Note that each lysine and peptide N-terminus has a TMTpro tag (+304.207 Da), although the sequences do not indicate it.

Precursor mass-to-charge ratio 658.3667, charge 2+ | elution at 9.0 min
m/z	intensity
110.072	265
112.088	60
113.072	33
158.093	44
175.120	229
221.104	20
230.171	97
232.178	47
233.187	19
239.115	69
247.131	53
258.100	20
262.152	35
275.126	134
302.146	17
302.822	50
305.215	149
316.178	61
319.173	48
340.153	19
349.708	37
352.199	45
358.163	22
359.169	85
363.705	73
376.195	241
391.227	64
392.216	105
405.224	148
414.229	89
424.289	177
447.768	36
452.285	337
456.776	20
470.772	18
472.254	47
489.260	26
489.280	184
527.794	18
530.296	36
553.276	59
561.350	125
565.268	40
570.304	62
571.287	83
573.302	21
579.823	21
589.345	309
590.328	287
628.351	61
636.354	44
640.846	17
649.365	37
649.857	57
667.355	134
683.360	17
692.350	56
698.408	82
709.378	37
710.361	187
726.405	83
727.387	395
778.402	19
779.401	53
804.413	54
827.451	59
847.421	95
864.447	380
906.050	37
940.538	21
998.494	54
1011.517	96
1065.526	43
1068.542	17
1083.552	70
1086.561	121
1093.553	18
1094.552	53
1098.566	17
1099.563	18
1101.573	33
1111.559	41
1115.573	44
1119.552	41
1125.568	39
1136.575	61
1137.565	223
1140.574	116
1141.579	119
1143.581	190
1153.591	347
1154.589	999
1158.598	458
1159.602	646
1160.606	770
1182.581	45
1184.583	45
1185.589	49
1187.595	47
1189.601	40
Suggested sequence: FHHTIGGSR (0.99)
Mods: only the fixed ones
Elemental formula: C52[13C]7H91N17[15N]2O15
Monoisotopic mass: 1314.7118 Da
Error: +5.4 ppm
Backbone bonds with an ion: 8 of 8
Protein match: Large ribosomal subunit protein eL15 (Rpl15, Q9CZM2)
Location: 180-188
Precursor neutral mass: 1314.719 Da
Stretches of unproven order: none
Interpreted peaks: y(1) at 175.120; y(2) at 262.152; y(3) at 319.173; y(4) at 376.195; y(5) at 489.280; y(6) at 590.328; y(7) at 727.387; y(8) at 864.447; b(1) at 452.285; b(2) at 589.345; b(3) at 726.405; b(4) at 827.451; b(4)++ at 414.229; b(5) at 940.538; b(5)++ at 470.772; b(7)++ at 527.794; y(1)-NH3 at 158.093; y(3)-NH3 at 302.146; y(4)-NH3 at 359.169; y(5)-NH3 at 472.254; y(6)-NH3 at 573.302; y(7)-H2O at 709.378; y(7)-NH3 at 710.361; y(8)-NH3 at 847.421; b(4)-H2O++ at 405.224; a(1) at 424.289; a(2) at 561.350; a(3) at 698.408; prec-H2O++ at 649.365; prec-NH3++ at 649.857; HTI internal at 352.199; HHTI internal at 489.260; Imm-H at 110.072; Imm-R-NH3 at 112.088; cleaved tag at 305.215

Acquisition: Sampled organism(s): Mus musculus. Sample conditions: run type: fraction series; material: liver; fraction: 48. The proteins had been digested by trypsin. MS instrument: Orbitrap Exploris 480 | fragmentation: HCD.